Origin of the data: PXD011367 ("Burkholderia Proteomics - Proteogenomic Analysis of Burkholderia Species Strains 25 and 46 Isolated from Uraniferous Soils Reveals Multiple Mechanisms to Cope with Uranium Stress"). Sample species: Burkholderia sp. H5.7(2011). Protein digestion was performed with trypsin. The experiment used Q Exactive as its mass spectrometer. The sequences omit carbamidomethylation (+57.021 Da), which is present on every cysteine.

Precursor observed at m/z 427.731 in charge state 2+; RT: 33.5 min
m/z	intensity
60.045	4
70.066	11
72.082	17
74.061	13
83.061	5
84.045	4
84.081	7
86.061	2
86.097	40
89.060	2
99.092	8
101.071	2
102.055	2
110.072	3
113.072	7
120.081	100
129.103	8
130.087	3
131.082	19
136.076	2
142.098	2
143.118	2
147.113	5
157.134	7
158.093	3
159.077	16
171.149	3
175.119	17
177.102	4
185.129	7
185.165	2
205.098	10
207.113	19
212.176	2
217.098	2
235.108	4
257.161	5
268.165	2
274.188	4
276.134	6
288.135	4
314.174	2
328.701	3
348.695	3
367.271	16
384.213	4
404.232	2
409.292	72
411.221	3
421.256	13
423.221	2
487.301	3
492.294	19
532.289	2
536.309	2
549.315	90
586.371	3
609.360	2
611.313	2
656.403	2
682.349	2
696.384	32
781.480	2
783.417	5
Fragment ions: 175.12: y1 +R, 274.19: y2 +V, 421.26: y3 +F, 492.29: y4 +A, 549.32: y5 +G, 696.38: y6 +F, 348.70: y6^2+, 783.42: y7 +S, 159.08: b2 +AS, 158.09: y1-17, 257.16: y2-17, 404.23: y3-17, 532.29: y5-17, 288.14: b3-18, 131.08: a2, 177.10: FG-28 internal, 205.10: FG internal, 207.11: SF-28 internal, 217.10: SF-18 internal, 235.11: SF internal, 276.13: FGA internal, 60.05: S immonium, 72.08: V immonium, 120.08: F immonium
Proposed peptide: ASFGAFVR (almost certain, 99%)
Mods: none
Intensity explained: 60%
Measured neutral mass: 853.447 Da
Residues whose order the peaks leave open: none